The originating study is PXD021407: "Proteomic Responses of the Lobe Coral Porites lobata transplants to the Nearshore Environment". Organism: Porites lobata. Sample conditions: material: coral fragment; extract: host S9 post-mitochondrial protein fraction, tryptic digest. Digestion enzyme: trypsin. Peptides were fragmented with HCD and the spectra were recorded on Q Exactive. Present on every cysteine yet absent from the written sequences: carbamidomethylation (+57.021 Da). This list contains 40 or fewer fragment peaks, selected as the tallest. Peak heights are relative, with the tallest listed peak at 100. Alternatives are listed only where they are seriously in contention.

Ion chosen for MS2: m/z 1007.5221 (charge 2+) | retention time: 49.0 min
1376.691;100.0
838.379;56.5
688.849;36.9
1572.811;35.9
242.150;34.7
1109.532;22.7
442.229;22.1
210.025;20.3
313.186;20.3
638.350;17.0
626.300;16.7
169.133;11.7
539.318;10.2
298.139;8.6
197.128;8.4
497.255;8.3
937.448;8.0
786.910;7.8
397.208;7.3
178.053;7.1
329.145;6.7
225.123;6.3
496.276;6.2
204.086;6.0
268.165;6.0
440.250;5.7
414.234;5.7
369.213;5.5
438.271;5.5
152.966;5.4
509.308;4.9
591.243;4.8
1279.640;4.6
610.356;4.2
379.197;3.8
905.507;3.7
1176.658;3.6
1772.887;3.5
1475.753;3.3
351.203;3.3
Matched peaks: 169.13 int PV-CO, 197.13 int PV, 225.12 b2-NH3, 242.15 b2, 268.17 int PGI, 298.14 int AEP, 313.19 b3, 329.15 int QAE, 351.20 int PVPG, 369.21 int PGIT, 397.21 int AEPV, 414.23 a4, 440.25 int PGITA, 442.23 b4, 497.26 y4, 539.32 int PGITAV, 610.36 a6, 626.30 y5, 638.35 b6, 688.85 y13(2+), 786.91 y15(2+), 838.38 y7, 905.51 b9, 937.45 y8, 1109.53 y10, 1176.66 b12, 1279.64 y12, 1376.69 y13, 1475.75 y14, 1572.81 y15, 1772.89 y17
Peptide candidates:
#1 LQAEPVPGITAVPDEHNAR [99%]
Modifications: none
Molecular formula: C87H140N26O29
Theoretical neutral mass: 2013.0280 Da
Bonds covered: 11 of 18
Protein match: UBC core domain-containing protein (PLOB_00006810, A0ABN8QHH7)
Protein's organism: Porites lobata
Observed mass: 2013.030 Da
Order taken from the database: L1-Q2, G8-I9, T10-A11, P13-D14, H16-R19